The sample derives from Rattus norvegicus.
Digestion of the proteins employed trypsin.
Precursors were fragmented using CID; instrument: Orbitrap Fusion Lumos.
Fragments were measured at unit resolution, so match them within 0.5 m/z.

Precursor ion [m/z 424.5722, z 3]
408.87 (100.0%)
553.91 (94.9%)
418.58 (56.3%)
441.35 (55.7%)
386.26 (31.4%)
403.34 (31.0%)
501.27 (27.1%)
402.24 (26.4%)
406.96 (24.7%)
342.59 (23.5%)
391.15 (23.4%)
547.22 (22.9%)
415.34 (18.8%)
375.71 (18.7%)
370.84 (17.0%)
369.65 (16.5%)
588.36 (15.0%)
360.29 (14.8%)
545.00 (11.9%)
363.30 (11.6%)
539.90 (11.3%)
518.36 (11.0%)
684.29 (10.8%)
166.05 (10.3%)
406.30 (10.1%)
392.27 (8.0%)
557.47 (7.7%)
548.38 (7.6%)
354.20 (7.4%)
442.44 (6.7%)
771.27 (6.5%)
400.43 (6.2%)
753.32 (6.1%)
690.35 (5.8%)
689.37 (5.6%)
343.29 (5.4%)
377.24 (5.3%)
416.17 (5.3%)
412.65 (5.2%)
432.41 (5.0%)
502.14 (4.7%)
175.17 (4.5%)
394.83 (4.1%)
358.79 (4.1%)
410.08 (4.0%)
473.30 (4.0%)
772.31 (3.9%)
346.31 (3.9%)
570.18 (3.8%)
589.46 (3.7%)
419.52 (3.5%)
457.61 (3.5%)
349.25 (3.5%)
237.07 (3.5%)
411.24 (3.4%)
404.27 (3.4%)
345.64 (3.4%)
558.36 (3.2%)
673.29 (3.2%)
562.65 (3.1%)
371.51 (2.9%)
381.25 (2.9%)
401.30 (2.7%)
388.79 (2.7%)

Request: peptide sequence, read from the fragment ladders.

Precursor m/z 424.5722 at 3+ works out to 1270.695 Da neutral mass.

y ladder (C-terminus first), start = water + proton (19.018):
y1 166.05: +147.03 = F
y2 237.07: +71.02 = A
y4 391.15: +154.08 = a gap that fits G + P (order open)
y5 547.22: +156.07 = R
y6 684.29: +137.07 = H
y7 771.27: +86.98 = S
Remainder from the last y ion to MH+: 500.43 = a gap that fits D + R, after taking off the terminal +229.16 (order open)

The b series is read from the N-terminus and starts from a proton (1.007):
b2 402.24: +401.23 = a gap that fits A + T, or D + G, after taking off the terminal +229.16 (order open)
b3 501.27: +99.03 = V
b4 588.36: +87.09 = S

Result: <gap 401.23>VSHR<gap 154.08>AF, incomplete where a mass is shown.

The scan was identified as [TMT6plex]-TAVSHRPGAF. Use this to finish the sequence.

401.23: [TMT6plex]-TA, 401.248 by calculation
154.08: PG, 154.074 by calculation
The peptide's calculated mass is 1270.699 Da.

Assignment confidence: 99%
Peak assignments:
y1+	166.05
y2+	237.07
y4+	391.15
y5+	547.22
y6+	684.29
y6++	342.59
y7+	771.27
y7++	386.26
b2+	402.24
b3+	501.27
b4+	588.36
b5++	363.30
b6++	441.35
b8++	518.36
b9++	553.91
b9+++	369.65
b9-H2O++	545.00
a3+	473.30
precursor-H2O+++	418.58
y4+ isotope	392.27
b3+ isotope	502.14
y5+ isotope	548.38
b4+ isotope	589.46
y7+ isotope	772.31